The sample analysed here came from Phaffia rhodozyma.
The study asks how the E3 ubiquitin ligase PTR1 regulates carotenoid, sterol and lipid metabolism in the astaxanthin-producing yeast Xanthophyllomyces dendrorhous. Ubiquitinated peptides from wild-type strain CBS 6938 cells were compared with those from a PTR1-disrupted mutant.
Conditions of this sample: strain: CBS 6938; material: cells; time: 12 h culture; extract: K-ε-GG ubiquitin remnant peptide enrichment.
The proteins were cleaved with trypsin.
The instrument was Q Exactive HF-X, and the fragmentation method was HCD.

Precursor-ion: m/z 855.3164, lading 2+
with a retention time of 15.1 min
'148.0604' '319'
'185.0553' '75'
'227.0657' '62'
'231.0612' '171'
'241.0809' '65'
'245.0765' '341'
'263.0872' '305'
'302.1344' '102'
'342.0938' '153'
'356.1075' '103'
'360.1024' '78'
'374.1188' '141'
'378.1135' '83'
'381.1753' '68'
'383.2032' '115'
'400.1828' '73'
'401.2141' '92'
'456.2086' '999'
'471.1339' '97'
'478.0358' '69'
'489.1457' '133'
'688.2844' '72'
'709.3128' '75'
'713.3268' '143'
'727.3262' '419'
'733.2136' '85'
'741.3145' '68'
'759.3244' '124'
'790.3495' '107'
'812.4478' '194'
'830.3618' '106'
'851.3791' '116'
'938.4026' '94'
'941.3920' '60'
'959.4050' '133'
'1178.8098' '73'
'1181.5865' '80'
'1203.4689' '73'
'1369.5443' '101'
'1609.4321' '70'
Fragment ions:
mz,ion
148.06,y1
263.09,y2
378.11,y3
401.21,b3
688.28,b6
759.32,b7
830.36,b8
959.41,b9
1203.47,b11
245.08,y2-H2O
360.10,y3-H2O
489.15,y4-H2O
733.21,y6-H2O
383.20,b3-H2O
741.31,b7-H2O
941.39,b9-H2O
356.11,EDE-H2O internal
374.12,EDE internal
Top candidate: ASK[GG]GDDAAEDEEDDE
Match confidence: secure
Explained intensity: 42%
Backbone bonds with an ion: 9 of 14
Source protein: 40s ribosomal protein s9 (A0A0F7SN08)
Location: 181-195
Taxon: Phaffia rhodozyma
Measured neutral mass: 1708.618 Da
Termini: one end was not made by the enzyme